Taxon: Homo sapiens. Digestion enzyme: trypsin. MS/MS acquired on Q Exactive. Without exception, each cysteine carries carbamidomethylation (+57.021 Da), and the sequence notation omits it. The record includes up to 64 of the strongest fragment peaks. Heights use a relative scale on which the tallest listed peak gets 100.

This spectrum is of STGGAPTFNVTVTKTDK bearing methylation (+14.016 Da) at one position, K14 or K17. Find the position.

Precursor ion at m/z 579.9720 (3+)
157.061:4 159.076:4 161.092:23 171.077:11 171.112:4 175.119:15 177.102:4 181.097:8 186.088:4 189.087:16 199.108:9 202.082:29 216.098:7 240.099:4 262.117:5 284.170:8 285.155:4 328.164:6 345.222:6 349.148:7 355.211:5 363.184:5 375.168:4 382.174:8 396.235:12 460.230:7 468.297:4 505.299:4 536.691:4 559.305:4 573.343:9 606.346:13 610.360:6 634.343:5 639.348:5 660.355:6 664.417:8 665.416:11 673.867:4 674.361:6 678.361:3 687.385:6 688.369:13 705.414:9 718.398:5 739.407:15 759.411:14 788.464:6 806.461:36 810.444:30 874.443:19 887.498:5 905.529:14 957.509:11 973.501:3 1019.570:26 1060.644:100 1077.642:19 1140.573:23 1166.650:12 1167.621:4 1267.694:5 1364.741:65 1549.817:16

Modification site K14, peptide STGGAPTFNVTVTK(me)TDK. Modification at K14 explains y3 at 363.184 and b14^2 at 688.369; modification at K17 does not.

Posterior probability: 0.85
Fragment ions:
161.092,a2
171.077,b2-H2O
186.088,GGA internal
189.087,b2
216.098,TGG internal
363.184,y3
505.299,y4
606.346,y5
634.343,y11^2
673.867,y12-H2O^2
674.361,y12-NH3^2
688.369,b14^2
705.414,y6
718.398,y13^2
788.464,y7-H2O
806.461,y7
905.529,y8
1019.570,y9
1166.650,y10
1267.694,y11
1364.741,y12
1549.817,y15